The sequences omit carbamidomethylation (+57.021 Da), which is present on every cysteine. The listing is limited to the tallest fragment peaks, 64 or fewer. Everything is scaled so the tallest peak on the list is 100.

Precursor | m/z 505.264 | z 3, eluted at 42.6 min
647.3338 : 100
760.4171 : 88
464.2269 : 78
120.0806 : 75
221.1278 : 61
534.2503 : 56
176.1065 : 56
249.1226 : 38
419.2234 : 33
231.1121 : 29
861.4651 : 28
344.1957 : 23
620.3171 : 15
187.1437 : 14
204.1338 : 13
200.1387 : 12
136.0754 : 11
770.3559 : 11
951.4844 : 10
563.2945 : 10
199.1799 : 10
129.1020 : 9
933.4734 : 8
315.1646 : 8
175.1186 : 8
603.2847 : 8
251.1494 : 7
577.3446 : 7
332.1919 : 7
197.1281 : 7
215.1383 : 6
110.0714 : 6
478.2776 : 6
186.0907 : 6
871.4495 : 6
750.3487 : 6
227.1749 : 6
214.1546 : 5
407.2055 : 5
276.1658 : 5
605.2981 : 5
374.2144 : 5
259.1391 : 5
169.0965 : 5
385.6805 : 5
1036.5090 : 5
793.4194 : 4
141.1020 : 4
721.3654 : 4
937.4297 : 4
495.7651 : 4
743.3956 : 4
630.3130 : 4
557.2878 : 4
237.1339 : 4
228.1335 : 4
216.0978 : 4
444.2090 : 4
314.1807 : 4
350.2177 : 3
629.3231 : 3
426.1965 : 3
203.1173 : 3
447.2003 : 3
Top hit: DYARFTILDSQGK
Confidence: good
Also possible: none found
PTMs: none
Monoisotopic mass: 1512.7573 Da
Share of listed intensity explained: 63%
Precursor neutral mass: 1512.770 Da
Order taken from the database: D1-F5, G12-K13
Annotation:
* 204.1338 = y2
* 332.1919 = y3
* 419.2234 = y4
* 534.2503 = y5
* 647.3338 = y6
* 760.4171 = y7
* 861.4651 = y8
* 129.1020 = y1-H2O
* 314.1807 = y3-H2O
* 315.1646 = y3-NH3
* 629.3231 = y6-H2O
* 630.3130 = y6-NH3
* 743.3956 = y7-NH3
* 495.7651 = y9-H2O++
* 187.1437 = internal TI-CO
* 197.1281 = internal TI-H2O
* 199.1799 = internal IL-CO
* 215.1383 = internal TI
* 216.0978 = internal SQ
* 221.1278 = internal FT-CO
* 227.1749 = internal IL
* 231.1121 = internal FT-H2O
* 249.1226 = internal FT
* 444.2090 = internal LDSQ
* 120.0806 = Imm-F
* 136.0754 = Imm-Y
Likely also present: NLLHVTDTGVGMTR (3+, m/z 505.26): y1 175.1186, b2 228.1335, y2 276.1658, y3 407.2055, y4 464.2269, b4 478.2776, y5 563.2945, b5 577.3446, y6 620.3171, y7 721.3654, b7 793.4194, b9 951.4844, y10 1036.5090

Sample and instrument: Biological source: Homo sapiens. Fragmentation = HCD.